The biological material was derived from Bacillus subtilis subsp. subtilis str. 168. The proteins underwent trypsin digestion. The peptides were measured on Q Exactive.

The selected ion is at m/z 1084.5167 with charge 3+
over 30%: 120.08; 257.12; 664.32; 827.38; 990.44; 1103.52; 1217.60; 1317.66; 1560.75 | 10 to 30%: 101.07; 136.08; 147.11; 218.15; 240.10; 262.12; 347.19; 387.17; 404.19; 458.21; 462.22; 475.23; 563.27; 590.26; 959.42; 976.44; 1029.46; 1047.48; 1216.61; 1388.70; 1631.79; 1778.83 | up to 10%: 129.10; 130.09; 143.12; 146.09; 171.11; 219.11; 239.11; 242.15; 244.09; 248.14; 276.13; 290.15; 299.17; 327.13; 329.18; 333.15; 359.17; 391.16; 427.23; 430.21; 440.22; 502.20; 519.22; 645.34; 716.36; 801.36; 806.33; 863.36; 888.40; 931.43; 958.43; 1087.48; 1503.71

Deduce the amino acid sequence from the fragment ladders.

Precursor m/z 1084.5167 at 3+ works out to 3250.528 Da neutral mass.

The y-ion series, read from the C-terminus, with a start of 19.018 (water plus a proton):
y1 147.11: +128.09 = K
y2 218.15: +71.04 = A
y3 347.19: +129.04 = E
y4 462.22: +115.03 = D
y5 563.27: +101.05 = T
y6 664.32: +101.05 = T
y7 827.38: +163.06 = Y
y8 990.44: +163.06 = Y
y9 1103.52: +113.08 = L/I
y10 1216.61: +113.09 = L/I
y11 1317.66: +101.05 = T
y12 1388.70: +71.04 = A
y13 1503.71: +115.01 = D
y14 1560.75: +57.04 = G
y15 1631.79: +71.04 = A
The last y ion falls 1619.75 short of MH+, which corresponds to a gap (residues unknown)

b series read N-terminus first; origin at a proton (1.007):
b ion 290.15: +289.14 = a gap (residues unknown)
b ion 404.19: +114.04 = N
b ion 475.23: +71.04 = A
b ion 590.26: +115.03 = D
b ion 806.33: +216.07 = possibly D + T, or E + S (order not shown)
b ion 863.36: +57.03 = G
b ion 976.44: +113.08 = L/I
b ion 1047.48: +71.04 = A
b ion 1217.60: +170.12 = possibly A + V, or G + L/I (order not shown)

Across the two ladders, b 1217.60 to the complement of y 1631.79: 403.15 = a gap (residues unknown)

These singly charged ions give only part of the sequence: <gap 289.14>NAD<gap 216.07>GLA<gap 170.12><gap 403.15>AGDATLLYYTTDEAK. L stands for leucine or isoleucine, which have the same mass.

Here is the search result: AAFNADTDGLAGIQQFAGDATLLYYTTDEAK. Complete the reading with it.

AAF weighs 289.143, for the gap of 289.14.
TD weighs 216.075, for the gap of 216.07.
GI weighs 170.106, for the gap of 170.12.
QQF weighs 403.186, for the gap of 403.15.
Whole peptide: calculated 3250.531 Da, measured 3250.528.

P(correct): 0.99
Fragment ions:
y1 147.11
y2 218.15
y3 347.19
y4 462.22
y5 563.27
y6 664.32
y7 827.38
y8 990.44
y9 1103.52
y10 1216.61
y11 1317.66
y12 1388.70
y13 1503.71
y14 1560.75
y15 1631.79
y16 1778.83
b3 290.15
b4 404.19
b5 475.23
b6 590.26
b8 806.33
b9 863.36
b10 976.44
b11 1047.48
b13 1217.60
y1-H2O 129.10
y1-NH3 130.09
y3-H2O 329.18
b4-NH3 387.17
b5-NH3 458.21
b10-H2O 958.43
b10-NH3 959.42
b11-H2O 1029.46
b12-NH3 1087.48
GL-CO internal 143.12
GL internal 171.11
AF internal 219.11
IQ internal 242.15
AGD internal 244.09
QQ internal 257.12
FN internal 262.12
GIQ internal 299.17
YY internal 327.13
AFN internal 333.15
GIQQ internal 427.23
LYY internal 440.22
imm(Q) 101.07
imm(F) 120.08
imm(Y) 136.08